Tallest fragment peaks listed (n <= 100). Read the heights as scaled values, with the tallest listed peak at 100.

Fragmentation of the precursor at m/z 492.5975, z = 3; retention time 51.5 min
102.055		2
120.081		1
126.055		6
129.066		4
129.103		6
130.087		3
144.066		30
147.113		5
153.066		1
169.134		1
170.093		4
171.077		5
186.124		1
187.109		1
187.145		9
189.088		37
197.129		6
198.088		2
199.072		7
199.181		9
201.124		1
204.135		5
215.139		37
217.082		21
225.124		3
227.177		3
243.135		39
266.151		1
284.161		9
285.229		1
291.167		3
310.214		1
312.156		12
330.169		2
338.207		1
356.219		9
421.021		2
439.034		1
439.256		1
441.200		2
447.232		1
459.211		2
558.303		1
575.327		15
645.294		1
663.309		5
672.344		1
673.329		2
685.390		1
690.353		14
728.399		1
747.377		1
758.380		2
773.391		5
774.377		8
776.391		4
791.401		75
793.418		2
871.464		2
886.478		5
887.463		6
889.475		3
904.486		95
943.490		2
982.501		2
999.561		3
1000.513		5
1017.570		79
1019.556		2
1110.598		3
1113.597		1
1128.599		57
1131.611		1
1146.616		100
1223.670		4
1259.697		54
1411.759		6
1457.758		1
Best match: DTIEIITDRQSGK (near certain, 99%)
Mods: none; Molecular formula: C61H106N18O24; Calculated monoisotopic mass: 1474.7627 Da; Intensity explained: 86%; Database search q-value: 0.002; Taxon: Homo sapiens; Precursor neutral mass: 1474.771 Da
Peak annotations: imm E (102.055), y1-H2O (129.103), y1-NH3 (130.087), y1 (147.113), y2-H2O (186.124), y2-NH3 (187.109), internal TI-CO (187.145), a2 (189.088), internal TI-H2O (197.129), b2-H2O (199.072), internal II-CO (199.181), y2 (204.135), internal TI (215.139), b2 (217.082), internal IE-H2O (225.124), internal II (227.177), internal IE (243.135), y3 (291.167), b3-H2O (312.156), b3 (330.169), internal IEI-H2O (338.207), internal IEI (356.219), b4-H2O (441.200), b4 (459.211), y5-NH3 (558.303), y5 (575.327), y6-H2O (672.344), y6-NH3 (673.329), y6 (690.353), y7-H2O (773.391), y7-NH3 (774.377), y7 (791.401), y8-H2O (886.478), y8-NH3 (887.463), y8 (904.486), y9-H2O (999.561), y9 (1017.570), y10-H2O (1128.599), y10 (1146.616), y11 (1259.697)

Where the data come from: Source organism: Homo sapiens. Conditions of this sample: extract: MHC class I immunoprecipitated peptides. The workflow contained no protease digestion step. For these measurements the instrument was orbitrap.